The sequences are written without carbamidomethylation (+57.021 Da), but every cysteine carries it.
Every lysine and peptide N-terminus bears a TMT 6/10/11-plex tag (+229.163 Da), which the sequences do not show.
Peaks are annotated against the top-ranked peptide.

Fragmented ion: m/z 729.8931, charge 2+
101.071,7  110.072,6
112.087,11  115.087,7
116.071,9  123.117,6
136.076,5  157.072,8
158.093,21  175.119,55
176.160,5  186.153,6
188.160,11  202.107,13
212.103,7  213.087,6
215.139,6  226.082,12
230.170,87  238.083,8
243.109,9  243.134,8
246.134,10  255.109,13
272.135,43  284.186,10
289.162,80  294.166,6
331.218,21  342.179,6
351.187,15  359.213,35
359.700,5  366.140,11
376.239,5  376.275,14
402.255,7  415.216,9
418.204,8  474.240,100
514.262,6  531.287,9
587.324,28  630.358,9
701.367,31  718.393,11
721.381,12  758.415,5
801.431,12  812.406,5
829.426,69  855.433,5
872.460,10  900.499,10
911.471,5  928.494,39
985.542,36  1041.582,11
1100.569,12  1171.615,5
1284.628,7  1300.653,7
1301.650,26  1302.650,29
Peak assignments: 101.071 (Q immonium), 112.087 (R-NH3 immonium), 158.093 (y1-NH3+), 175.119 (y1+), 215.139 (IE-CO internal), 230.170 (tag ion), 243.109 (NQ internal), 243.134 (IE internal), 272.135 (y2-NH3+), 289.162 (y2+), 331.218 (a1+), 342.179 (NQV internal), 359.213 (b1+), 418.204 (y3+), 474.240 (b2+), 514.262 (y4-NH3+), 531.287 (y4+), 587.324 (b3+), 630.358 (y5+), 701.367 (b4+), 721.381 (parent-NH3++), 758.415 (y6+), 801.431 (a5+), 812.406 (b5-NH3+), 829.426 (b5+), 855.433 (y7-NH3+), 872.460 (y7+), 900.499 (a6+), 911.471 (b6-NH3+), 928.494 (b6+), 985.542 (y8+), 1041.582 (b7+), 1100.569 (y9+)
Best match: EDLNQVIENR, 99%
Mods: only the fixed ones; Error: +2.7 ppm; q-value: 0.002; From protein: Sarcalumenin (Srl, Q7TQ48); Position in protein: 315-324; Precursor neutral mass: 1457.772 Da; Termini: one end was not made by the enzyme; Residues whose order the peaks leave open: none

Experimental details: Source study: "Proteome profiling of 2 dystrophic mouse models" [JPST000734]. The sample was taken from Mus musculus. Sample details: strain: C57BL/6 background; material: tibialis anterior muscle; health: mixed: healthy and Duchenne muscular dystrophy models; time: 80 weeks of age; multiplexed genotypes: wild type, mdx, mdx52 (3 mice each); fraction: IEF fraction 18. For digestion, trypsin was used. MS instrument: Q Exactive | fragmentation: HCD.